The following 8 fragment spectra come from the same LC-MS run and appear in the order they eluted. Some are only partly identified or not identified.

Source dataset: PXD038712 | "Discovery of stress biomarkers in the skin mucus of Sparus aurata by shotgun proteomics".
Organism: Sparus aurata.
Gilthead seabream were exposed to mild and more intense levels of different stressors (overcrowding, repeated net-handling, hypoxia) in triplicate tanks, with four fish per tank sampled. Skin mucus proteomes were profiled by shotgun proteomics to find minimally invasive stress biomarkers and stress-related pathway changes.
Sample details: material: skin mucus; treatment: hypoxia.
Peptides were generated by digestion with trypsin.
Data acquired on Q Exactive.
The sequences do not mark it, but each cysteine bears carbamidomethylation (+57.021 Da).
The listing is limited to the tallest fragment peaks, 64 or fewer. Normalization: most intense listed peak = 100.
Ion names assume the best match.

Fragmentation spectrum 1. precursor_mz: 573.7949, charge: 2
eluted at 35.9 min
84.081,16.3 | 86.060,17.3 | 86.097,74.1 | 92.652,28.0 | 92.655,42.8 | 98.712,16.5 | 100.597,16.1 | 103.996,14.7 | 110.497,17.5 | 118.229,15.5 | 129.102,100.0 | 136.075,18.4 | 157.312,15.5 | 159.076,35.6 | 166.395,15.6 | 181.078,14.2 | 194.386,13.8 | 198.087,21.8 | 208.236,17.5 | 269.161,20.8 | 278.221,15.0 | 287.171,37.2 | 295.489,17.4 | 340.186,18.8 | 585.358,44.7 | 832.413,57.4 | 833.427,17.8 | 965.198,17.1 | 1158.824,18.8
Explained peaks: y1-H2O 129.102; L/I immonium 86.097; y7 832.413; y5 585.358; b2 159.076; b3-H2O 198.087; int(PIE) 340.186; K-NH3 immonium 84.081
Best match: GTGVSCPIEVK, 0.90
Protein match: Mitochondrial peptide methionine sulfoxide reductase (msraa, A0A671UEN8); Protein's organism: Sparus aurata

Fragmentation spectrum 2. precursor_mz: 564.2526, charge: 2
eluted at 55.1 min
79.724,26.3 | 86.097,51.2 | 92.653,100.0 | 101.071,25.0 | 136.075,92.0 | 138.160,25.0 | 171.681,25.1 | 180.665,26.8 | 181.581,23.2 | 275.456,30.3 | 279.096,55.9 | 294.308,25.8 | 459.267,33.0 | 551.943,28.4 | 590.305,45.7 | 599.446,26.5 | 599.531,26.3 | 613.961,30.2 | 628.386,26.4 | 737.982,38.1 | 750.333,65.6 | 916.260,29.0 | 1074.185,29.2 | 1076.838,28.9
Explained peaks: Y immonium 136.075; y7 750.333; b2 279.096; L/I immonium 86.097; y6 590.305; y5 459.267
Best match: YDVCMGGGLR, 0.90
Protein match: Fc gamma binding protein (FCGBP, A0A671TVG4); Protein's organism: Sparus aurata

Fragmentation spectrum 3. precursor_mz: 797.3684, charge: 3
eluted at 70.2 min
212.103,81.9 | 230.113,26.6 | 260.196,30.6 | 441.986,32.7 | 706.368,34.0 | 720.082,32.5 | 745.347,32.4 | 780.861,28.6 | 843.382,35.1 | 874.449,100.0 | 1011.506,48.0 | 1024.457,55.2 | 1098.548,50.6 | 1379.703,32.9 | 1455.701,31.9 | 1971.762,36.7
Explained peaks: y8 874.449; b3-H2O 212.103; y18++ 1024.457; y10 1098.548; y9 1011.506; y6 706.368; y13 1455.701; y2 260.196; b3 230.113
Best match: ASAITFDNDDLESHPATSEEIK, 0.90
Protein match: pre-rRNA processing protein FTSJ3 (FTSJ3, A0A671UWL5); Protein's organism: Sparus aurata

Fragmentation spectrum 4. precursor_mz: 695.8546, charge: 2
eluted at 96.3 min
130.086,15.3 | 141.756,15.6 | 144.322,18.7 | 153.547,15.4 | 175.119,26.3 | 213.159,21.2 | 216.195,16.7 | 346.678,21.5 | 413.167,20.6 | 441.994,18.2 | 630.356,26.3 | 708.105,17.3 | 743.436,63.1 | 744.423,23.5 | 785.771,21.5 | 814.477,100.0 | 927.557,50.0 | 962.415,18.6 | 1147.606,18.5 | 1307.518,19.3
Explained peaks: y7 814.477; y6 743.436; y8 927.557; y1 175.119; y5 630.356
Best match: ESSCLALNDLIR, 0.90
Protein match: Ecm29 proteasome adaptor and scaffold (ECPAS, A0A671YEI5); Protein's organism: Sparus aurata

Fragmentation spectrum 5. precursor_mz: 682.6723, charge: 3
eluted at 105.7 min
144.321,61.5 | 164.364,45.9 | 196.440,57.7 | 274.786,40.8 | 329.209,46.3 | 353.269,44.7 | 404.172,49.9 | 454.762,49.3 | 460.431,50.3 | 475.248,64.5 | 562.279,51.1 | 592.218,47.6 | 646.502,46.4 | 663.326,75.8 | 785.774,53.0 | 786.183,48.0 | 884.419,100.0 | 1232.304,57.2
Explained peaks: b8 884.419; y7 663.326; y5 475.248; y6 562.279
Best match: IPAIDMQDVTAEVTSPSGSK, 0.60

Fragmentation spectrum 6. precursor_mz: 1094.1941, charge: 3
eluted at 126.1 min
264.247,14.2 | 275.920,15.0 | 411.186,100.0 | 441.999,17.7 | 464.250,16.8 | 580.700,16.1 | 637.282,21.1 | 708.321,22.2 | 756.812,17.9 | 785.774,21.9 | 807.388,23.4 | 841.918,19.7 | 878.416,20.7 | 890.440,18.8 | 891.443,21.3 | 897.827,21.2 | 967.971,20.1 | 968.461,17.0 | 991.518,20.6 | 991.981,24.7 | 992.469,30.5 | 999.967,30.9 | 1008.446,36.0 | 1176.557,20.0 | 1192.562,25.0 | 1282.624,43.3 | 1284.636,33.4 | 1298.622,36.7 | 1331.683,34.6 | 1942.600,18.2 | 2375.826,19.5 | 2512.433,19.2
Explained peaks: int(PPTD) 411.186; b11 1282.624; y9 1008.446; y19++ 999.967; y11 1192.562; y6 708.321; b8 891.443; int(PPTDPE) 637.282; y19-CH4SO++ 967.971; b4 464.250
Best match: KYTAPAVCFMIPPTDPEAVAIADNM[Oxidation]ASQQK, 0.60

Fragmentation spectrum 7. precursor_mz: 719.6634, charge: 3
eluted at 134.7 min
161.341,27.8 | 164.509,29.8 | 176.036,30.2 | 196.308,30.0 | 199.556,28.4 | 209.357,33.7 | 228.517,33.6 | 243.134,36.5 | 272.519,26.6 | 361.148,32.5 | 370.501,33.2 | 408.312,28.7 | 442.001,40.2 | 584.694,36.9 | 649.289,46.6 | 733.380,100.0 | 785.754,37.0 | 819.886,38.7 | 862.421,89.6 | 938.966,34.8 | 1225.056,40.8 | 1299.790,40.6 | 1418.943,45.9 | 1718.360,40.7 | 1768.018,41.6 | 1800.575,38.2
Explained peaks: y8 733.380; y9 862.421; b6 649.289; y15-NH3++ 819.886; b2 243.134
Best match: EIGSDFLMCEIENGGTLGSK, 0.60

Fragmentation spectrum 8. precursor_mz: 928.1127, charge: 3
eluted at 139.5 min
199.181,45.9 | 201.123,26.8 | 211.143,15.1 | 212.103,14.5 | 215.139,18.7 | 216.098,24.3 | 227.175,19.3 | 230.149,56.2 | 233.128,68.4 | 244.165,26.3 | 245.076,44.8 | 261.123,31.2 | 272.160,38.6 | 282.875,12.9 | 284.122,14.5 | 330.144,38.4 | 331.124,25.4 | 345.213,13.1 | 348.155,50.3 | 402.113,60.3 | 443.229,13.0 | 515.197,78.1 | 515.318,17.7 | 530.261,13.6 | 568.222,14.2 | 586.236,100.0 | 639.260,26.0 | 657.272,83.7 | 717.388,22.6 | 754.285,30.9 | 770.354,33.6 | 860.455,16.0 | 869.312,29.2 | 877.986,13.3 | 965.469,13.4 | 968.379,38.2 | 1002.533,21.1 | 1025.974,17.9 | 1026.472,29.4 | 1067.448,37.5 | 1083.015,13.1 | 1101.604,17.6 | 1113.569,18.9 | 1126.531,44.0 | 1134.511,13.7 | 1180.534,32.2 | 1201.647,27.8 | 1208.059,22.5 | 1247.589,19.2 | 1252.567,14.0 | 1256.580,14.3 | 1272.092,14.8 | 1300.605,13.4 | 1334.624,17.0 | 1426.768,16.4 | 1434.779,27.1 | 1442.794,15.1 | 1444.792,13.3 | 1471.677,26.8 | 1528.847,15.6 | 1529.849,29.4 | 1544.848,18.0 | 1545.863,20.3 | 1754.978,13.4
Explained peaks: b3 272.160; y18++ 13C 1026.472; y13 1471.677; y2 244.165; y11 1247.589; y18++ 1025.974; y5 515.318; y12 1334.624; y10 1134.511; y3 345.213
Best match: ALSPYSLSSELYHSLCDNTEGLTKP, 0.90
Protein match: Acid phosphatase 6, lysophosphatidic (ACP6, A0A671W8M9); Protein's organism: Sparus aurata